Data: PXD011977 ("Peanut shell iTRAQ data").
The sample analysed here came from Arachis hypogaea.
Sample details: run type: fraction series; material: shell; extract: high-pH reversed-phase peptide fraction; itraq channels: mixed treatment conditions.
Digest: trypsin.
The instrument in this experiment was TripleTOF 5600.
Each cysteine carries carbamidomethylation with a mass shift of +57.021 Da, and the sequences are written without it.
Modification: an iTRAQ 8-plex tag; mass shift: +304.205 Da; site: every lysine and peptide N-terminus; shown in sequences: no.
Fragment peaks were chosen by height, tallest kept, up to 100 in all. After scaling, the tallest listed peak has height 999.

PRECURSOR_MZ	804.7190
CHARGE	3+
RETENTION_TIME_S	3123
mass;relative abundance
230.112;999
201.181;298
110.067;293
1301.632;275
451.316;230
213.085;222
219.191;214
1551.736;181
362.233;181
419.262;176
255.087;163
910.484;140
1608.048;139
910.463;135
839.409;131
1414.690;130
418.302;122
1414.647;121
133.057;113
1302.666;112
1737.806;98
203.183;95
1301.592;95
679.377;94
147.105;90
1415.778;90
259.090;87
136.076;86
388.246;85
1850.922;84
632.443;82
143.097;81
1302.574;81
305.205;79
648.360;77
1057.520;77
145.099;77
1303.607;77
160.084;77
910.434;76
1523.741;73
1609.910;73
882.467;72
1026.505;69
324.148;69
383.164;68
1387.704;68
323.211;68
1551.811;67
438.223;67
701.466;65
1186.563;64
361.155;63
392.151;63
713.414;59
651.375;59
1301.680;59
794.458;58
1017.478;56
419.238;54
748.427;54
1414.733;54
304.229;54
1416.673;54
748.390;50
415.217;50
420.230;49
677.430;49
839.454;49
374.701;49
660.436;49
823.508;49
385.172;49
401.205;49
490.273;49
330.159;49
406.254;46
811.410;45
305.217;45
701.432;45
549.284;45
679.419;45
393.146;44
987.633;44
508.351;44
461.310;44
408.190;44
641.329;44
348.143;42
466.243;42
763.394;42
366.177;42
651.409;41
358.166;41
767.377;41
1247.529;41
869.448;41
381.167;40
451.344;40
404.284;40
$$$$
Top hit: GGPYCAFEDLHWLSNMPN (secure)
Chemical formula: C101[13C]7H154N27[15N]O31S2
Theoretical neutral mass: 2411.0981 Da
Explained intensity: 35%
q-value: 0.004
Species: Arachis hypogaea
Measured neutral mass: 2411.135 Da
What each peak is: 136.076 [imm Y] | 213.085 [y2-NH3] | 230.112 [y2] | 305.217 [intact tag] | 358.166 [EDL internal] | 361.155 [y3] | 362.233 [b1] | 366.177 [DLH internal] | 392.151 [FED internal] | 419.262 [b2] | 679.377 [b4] | 767.377 [b11-H2O++] | 811.410 [a5] | 839.409 [b5] | 910.434 [b6] | 1017.478 [b15-H2O++] | 1026.505 [b15++] | 1057.520 [b7] | 1186.563 [b8] | 1301.592 [b9] | 1414.647 [b10] | 1523.741 [a11] | 1551.736 [b11] | 1737.806 [b12] | 1850.922 [b13]